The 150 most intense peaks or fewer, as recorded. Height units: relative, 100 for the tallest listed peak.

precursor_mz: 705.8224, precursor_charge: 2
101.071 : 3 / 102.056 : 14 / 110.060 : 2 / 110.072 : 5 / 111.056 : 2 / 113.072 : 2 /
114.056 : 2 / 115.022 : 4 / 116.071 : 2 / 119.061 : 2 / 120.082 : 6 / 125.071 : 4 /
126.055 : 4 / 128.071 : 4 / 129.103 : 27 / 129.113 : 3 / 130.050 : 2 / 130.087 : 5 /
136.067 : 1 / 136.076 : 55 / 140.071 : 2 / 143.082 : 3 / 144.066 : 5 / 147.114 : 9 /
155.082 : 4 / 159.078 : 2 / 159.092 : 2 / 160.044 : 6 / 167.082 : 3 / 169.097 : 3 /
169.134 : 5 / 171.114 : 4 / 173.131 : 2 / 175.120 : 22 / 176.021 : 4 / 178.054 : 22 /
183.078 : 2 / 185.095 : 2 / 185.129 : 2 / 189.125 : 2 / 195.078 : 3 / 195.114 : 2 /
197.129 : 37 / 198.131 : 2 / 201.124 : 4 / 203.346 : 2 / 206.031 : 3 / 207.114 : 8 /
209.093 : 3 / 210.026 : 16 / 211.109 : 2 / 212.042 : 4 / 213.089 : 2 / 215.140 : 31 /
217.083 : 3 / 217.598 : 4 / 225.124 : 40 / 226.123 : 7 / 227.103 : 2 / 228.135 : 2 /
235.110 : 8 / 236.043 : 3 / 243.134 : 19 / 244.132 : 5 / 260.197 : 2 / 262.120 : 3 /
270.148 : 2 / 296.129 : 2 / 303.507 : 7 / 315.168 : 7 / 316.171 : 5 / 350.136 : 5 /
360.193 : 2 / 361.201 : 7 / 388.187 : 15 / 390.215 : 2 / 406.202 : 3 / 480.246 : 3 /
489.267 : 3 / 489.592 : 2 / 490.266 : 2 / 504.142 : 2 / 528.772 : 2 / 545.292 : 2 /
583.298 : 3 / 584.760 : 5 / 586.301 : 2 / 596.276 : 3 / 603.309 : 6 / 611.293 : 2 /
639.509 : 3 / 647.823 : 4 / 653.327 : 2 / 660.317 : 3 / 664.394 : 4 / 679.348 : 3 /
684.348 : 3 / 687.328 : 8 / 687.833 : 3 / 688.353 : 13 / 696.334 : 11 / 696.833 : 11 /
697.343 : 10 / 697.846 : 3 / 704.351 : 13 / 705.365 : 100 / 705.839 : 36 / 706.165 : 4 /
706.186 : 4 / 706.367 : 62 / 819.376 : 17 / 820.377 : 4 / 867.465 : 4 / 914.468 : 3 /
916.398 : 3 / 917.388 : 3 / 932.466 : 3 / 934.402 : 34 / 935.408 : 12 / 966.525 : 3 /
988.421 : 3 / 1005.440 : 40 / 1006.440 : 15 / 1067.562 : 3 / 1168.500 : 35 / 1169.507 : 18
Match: [+42.0106]-SLYADDTNQWR, 0.75 or other, 0.25
Interpreted peaks:
immonium Q	101.07
a1	102.06
immonium R	129.11
b1	130.05
immonium Y	136.08
immonium W	159.09
y1	175.12
internal YA-CO	207.11
a2	215.14
internal DT	217.08
b2-H2O	225.12
internal YA	235.11
b2	243.13
internal YAD	350.14
y2	361.20
b3-H2O	388.19
b3	406.20
y3	489.27
y9++	584.76
y4	603.31
y5-NH3	687.33
y6	819.38
y6 M+1	820.38
y7-H2O	916.40
y7-NH3	917.39
y7	934.40
y7 M+1	935.41
y8-NH3	988.42
y8	1005.44
y8 M+1	1006.44
y9	1168.50
y9 M+1	1169.51

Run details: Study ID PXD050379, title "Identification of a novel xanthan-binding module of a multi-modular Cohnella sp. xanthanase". The sample was prepared from Cohnella sp. Experimental condition: strain: 56 VKM B-36720; genome: JAZDQE000000000; material: culture supernatant (secretome); extract: in-gel tryptic digest. Digestion enzyme: trypsin. Run on Q Exactive HF, fragmented with HCD.